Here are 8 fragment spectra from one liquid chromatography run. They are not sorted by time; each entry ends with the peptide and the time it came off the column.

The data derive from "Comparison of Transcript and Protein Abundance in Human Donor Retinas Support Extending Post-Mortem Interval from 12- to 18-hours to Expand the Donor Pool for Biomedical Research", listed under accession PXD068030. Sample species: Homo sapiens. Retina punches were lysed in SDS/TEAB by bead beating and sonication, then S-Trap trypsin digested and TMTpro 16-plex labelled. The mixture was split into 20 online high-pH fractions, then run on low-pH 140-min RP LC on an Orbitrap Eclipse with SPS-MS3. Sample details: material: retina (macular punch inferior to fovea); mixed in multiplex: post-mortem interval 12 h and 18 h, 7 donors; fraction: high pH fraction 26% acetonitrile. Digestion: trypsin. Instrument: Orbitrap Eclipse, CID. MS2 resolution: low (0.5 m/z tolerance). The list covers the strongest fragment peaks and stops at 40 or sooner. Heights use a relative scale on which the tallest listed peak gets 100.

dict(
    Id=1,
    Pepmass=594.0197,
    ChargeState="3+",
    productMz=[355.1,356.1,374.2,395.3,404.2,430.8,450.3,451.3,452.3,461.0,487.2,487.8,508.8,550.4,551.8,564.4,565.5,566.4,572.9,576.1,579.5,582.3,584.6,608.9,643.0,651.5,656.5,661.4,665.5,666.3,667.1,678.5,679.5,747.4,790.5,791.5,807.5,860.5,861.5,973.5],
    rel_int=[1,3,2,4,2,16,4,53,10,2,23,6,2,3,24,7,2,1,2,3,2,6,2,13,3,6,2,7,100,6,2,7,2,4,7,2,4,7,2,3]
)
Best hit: [TMTpro]-GQEQLLENIK[TMTpro]
Certainty: 0.99
Ions assigned: [(430.8, "b5^2+"), (451.3, "y1"), (452.3, "y1 isotope"), (461.0, "y5^2+"), (487.2, "b6^2+"), (551.8, "b7^2+"), (564.4, "y2"), (565.5, "y2 isotope"), (608.9, "b8^2+"), (661.4, "y3-NH3"), (665.5, "b9^2+"), (678.5, "y3"), (679.5, "y3 isotope"), (747.4, "b4"), (790.5, "y4-NH3"), (791.5, "y4-NH3 isotope"), (807.5, "y4"), (860.5, "b5"), (861.5, "b5 isotope"), (973.5, "b6")]
tR = 60.5 min

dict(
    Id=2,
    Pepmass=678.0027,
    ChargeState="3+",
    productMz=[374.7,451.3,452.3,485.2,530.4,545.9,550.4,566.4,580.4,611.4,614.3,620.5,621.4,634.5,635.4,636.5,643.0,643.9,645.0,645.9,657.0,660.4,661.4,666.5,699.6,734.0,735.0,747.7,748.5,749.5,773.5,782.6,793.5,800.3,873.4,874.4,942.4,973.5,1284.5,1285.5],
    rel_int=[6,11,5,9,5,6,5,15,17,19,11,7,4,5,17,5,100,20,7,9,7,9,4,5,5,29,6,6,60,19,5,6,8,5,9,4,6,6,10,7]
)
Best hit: [TMTpro]-TTQIPQWC[Carbamidomethyl]VEYM[Oxidation]R
Certainty: 0.99
Ions assigned: [(485.2, "y3"), (530.4, "y7^2+"), (580.4, "b7^2+"), (614.3, "y4"), (635.4, "b3"), (636.5, "b3 isotope"), (643.0, "y9^2+"), (660.4, "b8^2+"), (699.6, "y10^2+"), (748.5, "b4"), (749.5, "b4 isotope"), (873.4, "y6"), (874.4, "y6 isotope"), (973.5, "b6"), (1284.5, "y9"), (1285.5, "y9 isotope")]
tR = 61.3 min

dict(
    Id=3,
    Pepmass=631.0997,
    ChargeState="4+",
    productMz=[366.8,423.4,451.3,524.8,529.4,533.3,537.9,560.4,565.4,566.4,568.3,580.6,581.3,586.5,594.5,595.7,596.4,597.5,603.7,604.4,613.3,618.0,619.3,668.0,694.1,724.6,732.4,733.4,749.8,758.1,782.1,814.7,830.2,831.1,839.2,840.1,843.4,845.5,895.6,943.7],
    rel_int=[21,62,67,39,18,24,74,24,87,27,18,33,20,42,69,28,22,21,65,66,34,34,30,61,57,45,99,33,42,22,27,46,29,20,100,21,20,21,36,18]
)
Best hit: [TMTpro]-DLAQINDLQAQLEEANK[TMTpro]
Certainty: 0.99
Ions assigned: [(366.8, "b4^2+"), (451.3, "y1"), (533.3, "b2"), (565.4, "y2"), (566.4, "y2 isotope"), (568.3, "y7^2+"), (594.5, "b8^2+"), (603.7, "y8^2+"), (604.4, "b3"), (668.0, "y9^2+"), (694.1, "b10^2+"), (724.6, "y10^2+"), (732.4, "b4"), (733.4, "b4 isotope"), (758.1, "b11^2+"), (782.1, "y11^2+"), (814.7, "b12^2+"), (830.2, "y12-H2O^2+"), (839.2, "y12^2+"), (845.5, "b5"), (895.6, "y13^2+"), (943.7, "b14^2+")]
tR = 78.8 min

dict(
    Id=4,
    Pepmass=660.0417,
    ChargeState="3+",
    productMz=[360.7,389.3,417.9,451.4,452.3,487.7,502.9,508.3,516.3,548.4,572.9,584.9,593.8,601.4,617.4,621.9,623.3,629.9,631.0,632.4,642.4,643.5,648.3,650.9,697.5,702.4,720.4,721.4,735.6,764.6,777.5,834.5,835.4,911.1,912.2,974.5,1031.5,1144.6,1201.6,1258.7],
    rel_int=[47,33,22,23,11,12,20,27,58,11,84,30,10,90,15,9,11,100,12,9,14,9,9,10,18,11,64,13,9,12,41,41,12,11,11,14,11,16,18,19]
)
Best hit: [TMTpro]-LGIEDAAGLGGPDGK[TMTpro]
Certainty: 0.99
Ions assigned: [(360.7, "y4^2+"), (389.3, "y5^2+"), (417.9, "y6^2+"), (451.4, "y1"), (487.7, "b7^2+"), (502.9, "y8^2+"), (508.3, "y2"), (516.3, "b8^2+"), (572.9, "b9^2+"), (601.4, "b10^2+"), (623.3, "y3"), (629.9, "b11^2+"), (702.4, "y4-H2O"), (720.4, "y4"), (721.4, "y4 isotope"), (764.6, "b14^2+"), (777.5, "y5"), (834.5, "y6"), (835.4, "y6 isotope"), (974.5, "b7"), (1031.5, "b8"), (1144.6, "b9"), (1201.6, "b10"), (1258.7, "b11")]
tR = 65.1 min

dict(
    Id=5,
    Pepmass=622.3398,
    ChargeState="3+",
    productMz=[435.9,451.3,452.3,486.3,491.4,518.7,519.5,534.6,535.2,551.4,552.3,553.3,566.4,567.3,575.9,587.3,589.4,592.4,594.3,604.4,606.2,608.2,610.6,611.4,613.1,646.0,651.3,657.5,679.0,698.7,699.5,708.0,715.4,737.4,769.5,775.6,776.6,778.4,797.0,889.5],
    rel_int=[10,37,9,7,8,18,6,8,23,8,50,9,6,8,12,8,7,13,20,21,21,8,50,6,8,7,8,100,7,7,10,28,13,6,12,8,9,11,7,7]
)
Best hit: [TMTpro]-LGNADNFNYTK[TMTpro]
Certainty: 0.99
Ions assigned: [(451.3, "y1"), (452.3, "y1 isotope"), (518.7, "b7^2+"), (535.2, "y2-NH3"), (552.3, "y2"), (553.3, "y2 isotope"), (575.9, "b8^2+"), (589.4, "b3"), (657.5, "b9^2+"), (708.0, "b10^2+"), (715.4, "y3"), (775.6, "b5"), (889.5, "b6")]
tR = 56.1 min

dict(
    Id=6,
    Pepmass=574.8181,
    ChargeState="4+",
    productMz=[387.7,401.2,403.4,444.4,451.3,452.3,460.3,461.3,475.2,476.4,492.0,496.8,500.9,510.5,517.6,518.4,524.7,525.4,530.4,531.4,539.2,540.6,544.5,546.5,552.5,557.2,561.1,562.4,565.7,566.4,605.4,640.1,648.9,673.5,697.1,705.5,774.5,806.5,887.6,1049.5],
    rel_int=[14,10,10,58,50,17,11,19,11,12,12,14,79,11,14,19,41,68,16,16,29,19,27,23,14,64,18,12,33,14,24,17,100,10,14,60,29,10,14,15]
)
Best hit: [TMTpro]-LLQDLLSEEENQEK[TMTpro]
Certainty: 0.99
Ions assigned: [(444.4, "b5^2+"), (451.3, "y1"), (452.3, "y1 isotope"), (476.4, "y5^2+"), (500.9, "b6^2+"), (531.4, "b2"), (544.5, "b7^2+"), (562.4, "y2-H2O"), (605.4, "y7^2+"), (648.9, "y8^2+"), (673.5, "b9^2+"), (705.5, "y9^2+"), (774.5, "b4"), (887.6, "b5")]
tR = 90.2 min

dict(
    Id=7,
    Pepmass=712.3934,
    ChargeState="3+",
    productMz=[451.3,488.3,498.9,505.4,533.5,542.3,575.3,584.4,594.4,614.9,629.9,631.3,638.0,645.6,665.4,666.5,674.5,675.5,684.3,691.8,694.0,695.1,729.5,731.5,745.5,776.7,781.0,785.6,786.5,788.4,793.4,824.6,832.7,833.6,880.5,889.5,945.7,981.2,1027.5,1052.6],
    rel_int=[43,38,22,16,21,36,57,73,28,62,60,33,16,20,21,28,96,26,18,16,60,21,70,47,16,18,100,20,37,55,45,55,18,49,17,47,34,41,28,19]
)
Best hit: [TMTpro]-VDPIGPLSYTGGVSELAR
Certainty: 0.99
Ions assigned: [(488.3, "y4"), (498.9, "b7^2+"), (575.3, "y5"), (614.9, "b9-H2O^2+"), (665.4, "b10-H2O^2+"), (666.5, "y13-H2O^2+"), (674.5, "y6 or b10^2+"), (694.0, "b11-H2O^2+"), (729.5, "b4"), (731.5, "y7 or b12^2+"), (781.0, "b13^2+"), (786.5, "b5"), (788.4, "y8"), (824.6, "b14^2+"), (889.5, "y9"), (945.7, "b16^2+"), (981.2, "b17^2+"), (1052.6, "y10")]
tR = 77.6 min

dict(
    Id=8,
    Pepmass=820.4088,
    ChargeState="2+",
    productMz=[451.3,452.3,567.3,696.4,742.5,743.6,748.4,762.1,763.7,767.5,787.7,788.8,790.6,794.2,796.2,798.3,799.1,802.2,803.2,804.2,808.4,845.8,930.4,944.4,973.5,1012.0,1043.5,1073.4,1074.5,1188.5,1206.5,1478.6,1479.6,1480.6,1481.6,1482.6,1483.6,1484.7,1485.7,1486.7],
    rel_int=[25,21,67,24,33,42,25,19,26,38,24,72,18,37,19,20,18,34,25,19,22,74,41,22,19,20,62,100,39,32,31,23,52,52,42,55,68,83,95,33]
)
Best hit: [TMTpro]-FDEAYIYMQR
Certainty: 0.99
Ions assigned: [(452.3, "b1"), (567.3, "b2"), (696.4, "b3"), (767.5, "b4"), (930.4, "b5"), (944.4, "y7"), (1043.5, "b6"), (1073.4, "y8"), (1074.5, "y8 isotope"), (1188.5, "y9"), (1206.5, "b7")]
tR = 68.5 min